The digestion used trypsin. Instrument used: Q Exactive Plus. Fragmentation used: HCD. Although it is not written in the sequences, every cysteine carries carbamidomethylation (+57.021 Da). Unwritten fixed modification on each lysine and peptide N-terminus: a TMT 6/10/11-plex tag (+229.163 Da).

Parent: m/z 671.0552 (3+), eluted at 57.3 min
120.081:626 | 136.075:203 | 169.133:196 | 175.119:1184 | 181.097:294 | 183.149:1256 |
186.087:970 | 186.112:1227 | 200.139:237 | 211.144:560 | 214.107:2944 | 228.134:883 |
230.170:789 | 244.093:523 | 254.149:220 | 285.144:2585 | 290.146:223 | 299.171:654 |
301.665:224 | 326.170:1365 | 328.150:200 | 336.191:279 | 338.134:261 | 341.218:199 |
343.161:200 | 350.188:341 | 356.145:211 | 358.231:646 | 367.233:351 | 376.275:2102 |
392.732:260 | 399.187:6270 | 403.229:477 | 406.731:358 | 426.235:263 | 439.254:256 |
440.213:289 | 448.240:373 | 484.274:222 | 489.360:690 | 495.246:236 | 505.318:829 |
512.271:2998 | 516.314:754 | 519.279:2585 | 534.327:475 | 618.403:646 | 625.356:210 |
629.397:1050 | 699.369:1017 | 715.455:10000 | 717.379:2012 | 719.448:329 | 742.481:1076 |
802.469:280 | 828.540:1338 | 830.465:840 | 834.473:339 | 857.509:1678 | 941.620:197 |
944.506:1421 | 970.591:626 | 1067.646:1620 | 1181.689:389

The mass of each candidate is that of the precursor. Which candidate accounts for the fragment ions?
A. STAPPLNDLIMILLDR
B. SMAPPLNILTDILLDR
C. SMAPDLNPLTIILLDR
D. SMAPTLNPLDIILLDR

Candidate D.

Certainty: 99%
Peaks accounted for:
519.279,b3+
717.379,b5+
857.509,y7+
1067.646,y9+
944.506,b7+
326.170,internal PLD
175.119,y1+
742.481,y6+
629.397,y5+
699.369,b5-H2O+
830.465,b6+
230.170,tag ion
516.314,y4+
970.591,y8+
403.229,y3+
534.327,y9++
1181.689,y10+
448.240,b2+
440.213,internal NPLD
802.469,a6+
426.235,internal PTLN
439.254,internal PLDI
290.146,y2+